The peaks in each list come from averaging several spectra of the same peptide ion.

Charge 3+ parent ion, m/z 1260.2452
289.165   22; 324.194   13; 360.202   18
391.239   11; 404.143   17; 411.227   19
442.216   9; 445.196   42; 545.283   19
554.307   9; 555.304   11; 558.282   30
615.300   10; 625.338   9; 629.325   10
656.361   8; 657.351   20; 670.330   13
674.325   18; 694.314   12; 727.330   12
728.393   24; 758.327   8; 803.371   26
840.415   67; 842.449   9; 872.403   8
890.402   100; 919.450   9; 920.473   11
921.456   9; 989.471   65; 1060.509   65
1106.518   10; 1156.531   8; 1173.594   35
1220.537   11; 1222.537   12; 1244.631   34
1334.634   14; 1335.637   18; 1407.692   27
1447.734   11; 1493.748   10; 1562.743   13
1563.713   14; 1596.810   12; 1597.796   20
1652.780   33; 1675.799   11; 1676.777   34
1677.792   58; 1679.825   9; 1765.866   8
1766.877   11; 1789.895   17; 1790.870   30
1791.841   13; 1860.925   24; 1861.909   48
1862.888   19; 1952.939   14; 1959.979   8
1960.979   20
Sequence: Q[Gln->pyro-Glu]LVSSDNISN[Deamidated]DPMN[Deamidated]VIDWINMYALAVSEENAAGGR
Assignment confidence: medium
Competing matches: Q[Gln->pyro-Glu]LVSSDNISNDPMN[Deamidated]VIDWIN[Deamidated]MYALAVSEENAAGGR, very low
The fragments leave the site open.
From protein: L-serine dehydratase TdcG (tdcG, P42630)
Residues: 246-280
Species: Escherichia coli
Peak identities (top candidate): 289.165 y3, 360.202 y4, 545.283 y6, 674.325 y7, 803.371 y8, 890.402 y9, 989.471 y10, 1060.509 y11, 1173.594 y12, 1244.631 y13, 1407.692 y14, 1652.780 y16, 1765.866 y17, 324.194 b3, 411.227 b4, 727.330 b7, 840.415 b8, 404.143 int. SSDN, 445.196 int. VSEE, 1766.877 y17 isotope

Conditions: Sampled organism(s): Escherichia coli. Fragmentation by HCD.